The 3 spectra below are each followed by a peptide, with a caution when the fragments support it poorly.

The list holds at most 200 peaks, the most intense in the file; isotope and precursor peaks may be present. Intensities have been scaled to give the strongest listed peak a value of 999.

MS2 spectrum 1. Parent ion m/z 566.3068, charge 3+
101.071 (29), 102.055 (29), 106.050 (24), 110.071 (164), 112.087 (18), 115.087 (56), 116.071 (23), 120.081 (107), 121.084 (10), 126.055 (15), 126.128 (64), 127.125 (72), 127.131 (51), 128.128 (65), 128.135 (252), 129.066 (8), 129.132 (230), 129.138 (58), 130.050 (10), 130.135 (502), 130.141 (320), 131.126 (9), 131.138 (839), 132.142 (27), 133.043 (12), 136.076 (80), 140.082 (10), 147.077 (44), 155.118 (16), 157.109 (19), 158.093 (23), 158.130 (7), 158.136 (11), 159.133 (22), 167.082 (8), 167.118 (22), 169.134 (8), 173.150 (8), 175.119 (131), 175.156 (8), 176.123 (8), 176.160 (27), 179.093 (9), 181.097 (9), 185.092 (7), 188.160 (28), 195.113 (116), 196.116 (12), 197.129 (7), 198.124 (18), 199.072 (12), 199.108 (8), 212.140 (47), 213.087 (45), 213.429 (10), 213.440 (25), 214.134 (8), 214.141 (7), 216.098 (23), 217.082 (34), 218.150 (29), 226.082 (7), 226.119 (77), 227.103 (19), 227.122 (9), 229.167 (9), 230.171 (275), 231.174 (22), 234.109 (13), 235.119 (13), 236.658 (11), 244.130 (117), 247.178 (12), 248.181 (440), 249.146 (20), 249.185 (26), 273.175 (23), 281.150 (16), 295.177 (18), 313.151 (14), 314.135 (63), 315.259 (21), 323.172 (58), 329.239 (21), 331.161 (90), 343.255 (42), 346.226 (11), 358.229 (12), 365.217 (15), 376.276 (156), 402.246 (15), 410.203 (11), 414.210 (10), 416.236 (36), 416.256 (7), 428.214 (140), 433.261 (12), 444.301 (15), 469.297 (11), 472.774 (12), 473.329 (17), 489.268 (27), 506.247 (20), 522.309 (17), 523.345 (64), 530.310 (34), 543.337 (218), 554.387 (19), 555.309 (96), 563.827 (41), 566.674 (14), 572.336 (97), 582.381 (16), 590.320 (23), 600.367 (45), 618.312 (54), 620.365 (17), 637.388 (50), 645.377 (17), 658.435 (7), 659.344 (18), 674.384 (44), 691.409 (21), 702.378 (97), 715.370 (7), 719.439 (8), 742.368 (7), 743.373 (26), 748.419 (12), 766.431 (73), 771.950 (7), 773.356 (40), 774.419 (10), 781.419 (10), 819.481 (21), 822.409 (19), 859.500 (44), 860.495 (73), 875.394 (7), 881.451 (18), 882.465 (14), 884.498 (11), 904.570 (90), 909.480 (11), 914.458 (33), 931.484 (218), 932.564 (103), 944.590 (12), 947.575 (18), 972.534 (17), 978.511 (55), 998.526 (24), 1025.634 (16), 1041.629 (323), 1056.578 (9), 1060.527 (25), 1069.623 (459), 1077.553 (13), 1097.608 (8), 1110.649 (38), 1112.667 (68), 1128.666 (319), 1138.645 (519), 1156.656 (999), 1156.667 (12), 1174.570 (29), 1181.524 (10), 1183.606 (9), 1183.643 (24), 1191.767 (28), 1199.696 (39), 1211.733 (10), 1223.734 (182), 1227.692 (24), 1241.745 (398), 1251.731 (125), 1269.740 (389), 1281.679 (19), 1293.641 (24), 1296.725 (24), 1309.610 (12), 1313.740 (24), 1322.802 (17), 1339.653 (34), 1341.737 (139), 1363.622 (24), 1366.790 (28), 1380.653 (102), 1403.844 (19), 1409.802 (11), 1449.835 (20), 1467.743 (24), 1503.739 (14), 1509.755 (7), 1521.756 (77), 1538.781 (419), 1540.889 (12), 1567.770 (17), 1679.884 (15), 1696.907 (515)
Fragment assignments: 102.055: immonium E; 112.087: immonium R-NH3; 120.081: immonium F; 121.084: immonium F isotope; 126.128: reporter; 127.125: reporter; 127.131: reporter; 128.128: reporter; 128.135: reporter; 129.132: reporter; 129.138: reporter; 130.135: reporter; 130.141: reporter; 131.138: reporter; 132.142: reporter isotope; 230.171: tag ion; 231.174: tag ion isotope; 376.276: y1; 416.236: b2; 523.345: y2; 555.309: b3-NH3; 572.336: b3; 620.365: y3-NH3; 637.388: y3; 702.378: b4-NH3; 748.419: y4-H2O; 766.431: y4; 881.451: y5; 914.458: b6-NH3; 931.484: b6; 978.511: y6; 1060.527: b7; 1174.570: b8; 1281.679: y8; 1696.907: prec
Candidate sequences:
#1 (tmt)-GERFPDENFK(tmt) | 90%
Formula: C71[13C]8H119N17[15N]2O22; Calculated monoisotopic mass: 1695.8986 Da; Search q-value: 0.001; Taxon: Homo sapiens; Order taken from the database: G1-E2

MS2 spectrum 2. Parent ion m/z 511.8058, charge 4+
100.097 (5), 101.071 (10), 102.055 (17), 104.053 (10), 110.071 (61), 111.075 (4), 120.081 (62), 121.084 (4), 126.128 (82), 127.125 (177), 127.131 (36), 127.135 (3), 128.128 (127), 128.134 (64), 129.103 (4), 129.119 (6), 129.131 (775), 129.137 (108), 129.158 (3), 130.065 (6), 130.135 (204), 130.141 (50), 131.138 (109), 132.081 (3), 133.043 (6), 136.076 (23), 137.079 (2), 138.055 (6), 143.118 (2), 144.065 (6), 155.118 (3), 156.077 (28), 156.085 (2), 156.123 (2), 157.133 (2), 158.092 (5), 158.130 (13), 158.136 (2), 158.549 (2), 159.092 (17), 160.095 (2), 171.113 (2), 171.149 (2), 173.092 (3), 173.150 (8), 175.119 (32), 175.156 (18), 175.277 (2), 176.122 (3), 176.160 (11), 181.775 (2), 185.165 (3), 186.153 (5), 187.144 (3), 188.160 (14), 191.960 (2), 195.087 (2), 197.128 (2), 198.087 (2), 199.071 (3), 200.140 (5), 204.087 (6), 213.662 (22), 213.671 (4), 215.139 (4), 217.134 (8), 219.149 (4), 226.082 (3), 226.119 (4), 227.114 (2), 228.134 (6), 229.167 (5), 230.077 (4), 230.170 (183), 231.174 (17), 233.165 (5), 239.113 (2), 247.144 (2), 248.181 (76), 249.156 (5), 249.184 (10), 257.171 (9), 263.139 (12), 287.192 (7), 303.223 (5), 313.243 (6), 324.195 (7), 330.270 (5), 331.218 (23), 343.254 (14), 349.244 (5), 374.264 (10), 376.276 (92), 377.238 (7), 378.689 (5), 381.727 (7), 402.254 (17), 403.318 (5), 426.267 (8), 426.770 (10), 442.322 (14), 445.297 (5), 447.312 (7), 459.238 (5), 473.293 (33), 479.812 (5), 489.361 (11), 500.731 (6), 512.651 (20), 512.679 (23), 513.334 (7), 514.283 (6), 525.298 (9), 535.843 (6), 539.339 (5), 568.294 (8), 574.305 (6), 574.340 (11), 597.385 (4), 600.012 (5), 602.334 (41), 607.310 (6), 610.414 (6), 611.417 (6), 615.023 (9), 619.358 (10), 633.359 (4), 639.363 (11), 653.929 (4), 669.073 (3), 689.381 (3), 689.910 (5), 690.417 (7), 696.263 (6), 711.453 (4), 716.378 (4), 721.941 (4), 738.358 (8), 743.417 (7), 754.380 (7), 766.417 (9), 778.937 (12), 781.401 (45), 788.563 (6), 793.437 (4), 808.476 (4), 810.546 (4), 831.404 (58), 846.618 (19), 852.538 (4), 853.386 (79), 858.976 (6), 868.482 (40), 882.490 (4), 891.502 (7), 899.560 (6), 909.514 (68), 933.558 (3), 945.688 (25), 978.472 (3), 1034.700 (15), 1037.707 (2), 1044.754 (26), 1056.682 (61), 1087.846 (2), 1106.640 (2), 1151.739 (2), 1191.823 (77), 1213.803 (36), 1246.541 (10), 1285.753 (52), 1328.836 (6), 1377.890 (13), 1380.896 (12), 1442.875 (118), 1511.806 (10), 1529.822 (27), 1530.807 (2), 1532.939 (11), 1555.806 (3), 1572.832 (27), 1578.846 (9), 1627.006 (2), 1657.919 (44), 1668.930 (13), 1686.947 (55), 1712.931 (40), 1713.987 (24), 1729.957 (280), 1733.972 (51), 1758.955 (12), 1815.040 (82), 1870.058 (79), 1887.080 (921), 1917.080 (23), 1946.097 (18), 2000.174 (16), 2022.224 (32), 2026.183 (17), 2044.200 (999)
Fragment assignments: 102.055: immonium E; 120.081: immonium F; 121.084: immonium F isotope; 126.128: reporter; 127.125: reporter; 127.131: reporter; 127.135: reporter; 128.128: reporter; 128.134: reporter; 129.131: reporter; 129.137: reporter; 130.135: reporter; 130.141: reporter; 131.138: reporter; 230.170: tag ion; 231.174: tag ion isotope; 303.223: a1; 331.218: b1; 374.264: a2; 376.276: y1; 402.254: b2; 445.297: a3; 473.293: b3; 574.340: a4; 602.334: b4; 716.378: b5; 721.941: y8++; 846.618: y3; 853.386: b6; 945.688: y4; 1044.754: y5; 1191.823: y6; 1328.836: y7; 1442.875: y8; 1668.930: b11; 1713.987: y11; 2044.200: prec
Candidate sequences:
#1 (tmt)-TAAENDFVVLK(tmt)K(tmt) with a sodium ion in place of a proton (+21.982 Da) (unlocalised) | 40%
#2 something unlisted | 60%

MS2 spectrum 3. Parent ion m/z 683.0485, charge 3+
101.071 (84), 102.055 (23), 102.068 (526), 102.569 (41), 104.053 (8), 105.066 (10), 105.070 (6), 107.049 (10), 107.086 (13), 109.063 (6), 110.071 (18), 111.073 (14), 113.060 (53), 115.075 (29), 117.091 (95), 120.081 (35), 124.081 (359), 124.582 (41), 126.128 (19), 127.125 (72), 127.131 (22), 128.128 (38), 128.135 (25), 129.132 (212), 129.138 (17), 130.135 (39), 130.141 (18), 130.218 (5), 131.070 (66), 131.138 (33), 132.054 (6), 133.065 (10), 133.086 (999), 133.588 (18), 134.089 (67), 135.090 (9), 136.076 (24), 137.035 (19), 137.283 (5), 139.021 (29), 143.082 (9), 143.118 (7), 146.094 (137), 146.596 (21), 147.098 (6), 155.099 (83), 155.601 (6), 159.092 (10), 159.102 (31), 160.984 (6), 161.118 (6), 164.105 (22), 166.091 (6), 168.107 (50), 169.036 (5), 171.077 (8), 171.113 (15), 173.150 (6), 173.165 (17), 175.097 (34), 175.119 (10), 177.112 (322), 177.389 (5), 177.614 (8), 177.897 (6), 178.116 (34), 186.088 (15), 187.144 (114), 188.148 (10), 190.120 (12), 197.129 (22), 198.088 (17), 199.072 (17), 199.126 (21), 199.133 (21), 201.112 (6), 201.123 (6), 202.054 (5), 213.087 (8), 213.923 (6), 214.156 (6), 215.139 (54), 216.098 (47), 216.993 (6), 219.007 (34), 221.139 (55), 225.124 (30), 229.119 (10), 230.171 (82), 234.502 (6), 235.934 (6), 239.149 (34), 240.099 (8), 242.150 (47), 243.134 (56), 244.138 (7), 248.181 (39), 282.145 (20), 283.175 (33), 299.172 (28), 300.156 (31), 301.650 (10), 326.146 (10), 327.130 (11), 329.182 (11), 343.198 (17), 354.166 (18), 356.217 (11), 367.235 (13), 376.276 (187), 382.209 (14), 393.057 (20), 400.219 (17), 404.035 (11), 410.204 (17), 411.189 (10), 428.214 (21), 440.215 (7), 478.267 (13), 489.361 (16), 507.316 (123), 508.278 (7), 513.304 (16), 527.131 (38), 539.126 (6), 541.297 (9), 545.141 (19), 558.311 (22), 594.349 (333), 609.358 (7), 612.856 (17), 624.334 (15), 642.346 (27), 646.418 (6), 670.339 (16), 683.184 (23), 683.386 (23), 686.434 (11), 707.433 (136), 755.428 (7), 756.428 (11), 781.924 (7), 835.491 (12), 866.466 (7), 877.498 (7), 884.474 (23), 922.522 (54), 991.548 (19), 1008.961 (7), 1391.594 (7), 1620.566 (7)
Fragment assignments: 101.071: immonium Q; 102.055: immonium E; 104.053: immonium M; 126.128: reporter; 127.125: reporter; 127.131: reporter; 128.128: reporter; 128.135: reporter; 129.132: reporter; 129.138: reporter; 130.135: reporter; 130.141: reporter; 131.138: reporter; 187.144: a2; 188.148: a2 isotope; 197.129: b2-H2O; 215.139: b2; 230.171: tag ion; 282.145: int. GLE-H2O; 299.172: int. LQG; 300.156: int. GLE; 329.182: int. LQS; 343.198: b3; 356.217: int. LEI; 376.276: y1; 382.209: b4-H2O; 400.219: b4; 428.214: int. QGLE; 507.316: y2; 513.304: b5; 594.349: y3; 624.334: b6-H2O; 642.346: b6; 707.433: y4; 755.428: b7; 835.491: y5; 866.466: b8-H2O; 884.474: b8; 922.522: y6
Candidate sequences:
#1 TLQGLEIELQSQLSMK(tmt) | 85%
#2 TIQGLEIELQSQLSMK(tmt) | 15%
Mass alone cannot separate the I and L versions.
Formula: C86[13C]4H156N21[15N]O29S; Calculated monoisotopic mass: 2046.1234 Da; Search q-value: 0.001; Order taken from the database: T1-L2, L9-Q10

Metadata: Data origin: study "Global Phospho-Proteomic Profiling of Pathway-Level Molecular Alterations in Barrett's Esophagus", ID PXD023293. Sampled organism(s): Homo sapiens. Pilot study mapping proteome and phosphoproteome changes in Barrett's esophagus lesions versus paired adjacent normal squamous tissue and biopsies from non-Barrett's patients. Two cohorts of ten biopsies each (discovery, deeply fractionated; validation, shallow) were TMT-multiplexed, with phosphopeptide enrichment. Enzyme used for proteolysis: trypsin. Measured on Q Exactive HF-X. Charge deconvolution was applied to those fragments whose charge was readable.